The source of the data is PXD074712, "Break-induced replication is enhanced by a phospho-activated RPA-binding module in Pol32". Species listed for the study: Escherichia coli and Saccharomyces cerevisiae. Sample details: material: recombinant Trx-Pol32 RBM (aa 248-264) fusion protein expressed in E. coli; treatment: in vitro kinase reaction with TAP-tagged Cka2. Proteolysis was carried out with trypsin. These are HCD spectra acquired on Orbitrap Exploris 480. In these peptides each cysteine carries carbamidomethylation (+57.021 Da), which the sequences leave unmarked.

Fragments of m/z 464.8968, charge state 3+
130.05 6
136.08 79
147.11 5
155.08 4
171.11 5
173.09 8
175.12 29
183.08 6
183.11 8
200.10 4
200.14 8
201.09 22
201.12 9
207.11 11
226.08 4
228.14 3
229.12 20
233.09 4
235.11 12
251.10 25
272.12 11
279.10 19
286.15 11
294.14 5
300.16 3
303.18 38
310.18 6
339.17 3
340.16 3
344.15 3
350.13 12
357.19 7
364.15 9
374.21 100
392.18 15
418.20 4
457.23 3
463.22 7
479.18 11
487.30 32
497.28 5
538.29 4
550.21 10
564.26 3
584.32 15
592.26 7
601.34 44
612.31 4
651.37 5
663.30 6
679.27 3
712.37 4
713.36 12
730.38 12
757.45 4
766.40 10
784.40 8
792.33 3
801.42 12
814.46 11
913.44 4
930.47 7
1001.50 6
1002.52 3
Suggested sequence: IDYAEAENLAQR [confident]
Intensity explained: 84%
Bond coverage: 10 of 11
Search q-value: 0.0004
Protein match: Phosphoenolpyruvate-dependent phosphotransferase system (ptsP, P37177)
Protein positions: 706-717
Organism: Escherichia coli
Residues the ladder does not order: I1-D2
Interpreted peaks:
374.21 → y3
136.08 → immonium Y
601.34 → y5
303.18 → y2
487.30 → y4
175.12 → y1
251.10 → internal DY-CO
201.09 → internal AE
229.12 → b2
279.10 → internal DY
392.18 → b3
584.32 → y5-NH3
713.36 → y6-NH3
801.42 → y7
350.13 → internal DYA
235.11 → internal YA
730.38 → y6
286.15 → y2-NH3
207.11 → internal YA-CO
479.18 → internal DYAE
272.12 → internal AEA
201.12 → a2
364.15 → internal YAE
200.14 → internal NL-CO
784.40 → y7-NH3
173.09 → internal AE-CO
930.47 → y8
592.26 → b5
357.19 → y3-NH3
463.22 → b4
663.30 → b6
1001.50 → y9
183.08 → internal AE-H2O
200.10 → internal AQ
913.44 → y8-NH3
712.37 → y6-H2O
564.26 → a5
228.14 → internal NL
792.33 → b7